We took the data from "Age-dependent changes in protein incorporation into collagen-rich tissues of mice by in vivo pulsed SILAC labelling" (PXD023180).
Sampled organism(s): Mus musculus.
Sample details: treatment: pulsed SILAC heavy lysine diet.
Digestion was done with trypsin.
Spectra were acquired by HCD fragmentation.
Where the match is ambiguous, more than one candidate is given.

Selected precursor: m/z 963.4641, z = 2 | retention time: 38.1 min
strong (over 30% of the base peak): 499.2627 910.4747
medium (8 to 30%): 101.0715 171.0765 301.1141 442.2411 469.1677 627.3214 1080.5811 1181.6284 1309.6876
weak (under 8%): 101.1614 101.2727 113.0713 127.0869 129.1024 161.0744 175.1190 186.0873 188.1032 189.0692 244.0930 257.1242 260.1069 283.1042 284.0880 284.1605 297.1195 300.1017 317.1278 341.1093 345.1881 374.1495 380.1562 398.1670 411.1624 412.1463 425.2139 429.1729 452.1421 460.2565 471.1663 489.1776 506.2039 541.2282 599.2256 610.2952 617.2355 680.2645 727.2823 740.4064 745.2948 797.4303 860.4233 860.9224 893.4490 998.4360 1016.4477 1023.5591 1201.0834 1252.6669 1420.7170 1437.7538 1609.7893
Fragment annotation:
175.1190  y1
345.1881  y3
442.2411  y4
499.2627  y5
627.3214  y6
740.4064  y7
797.4303  y8
910.4747  y9
1023.5591  y10
1080.5811  y11
1181.6284  y12
1252.6669  y13
1309.6876  y14
1437.7538  y15
1609.7893  y17
189.0692  b2
317.1278  b3
374.1495  b4
489.1776  b5
617.2355  b6
745.2948  b8
1016.4477  b11
425.2139  y4-NH3
610.2952  y6-NH3
893.4490  y9-NH3
1420.7170  y15-NH3
860.4233  y18-H2O²⁺
860.9224  y18-NH3²⁺
300.1017  b3-NH3
471.1663  b5-H2O
599.2256  b6-H2O
727.2823  b8-H2O
998.4360  b11-H2O
161.0744  a2
171.0765  internal P[Oxidation]G
186.0873  internal QG
244.0930  internal DQ
257.1242  internal QGA
260.1069  internal MQ
284.1605  internal GLP[Oxidation]
301.1141  internal QGD
429.1729  internal QGDQ
101.0715  Q immonium
Best match: GMQGDQGATGLP[Oxidation]GIQGPP[Oxidation]GR
Assignment confidence: moderate
Neutral mass: 1924.914 Da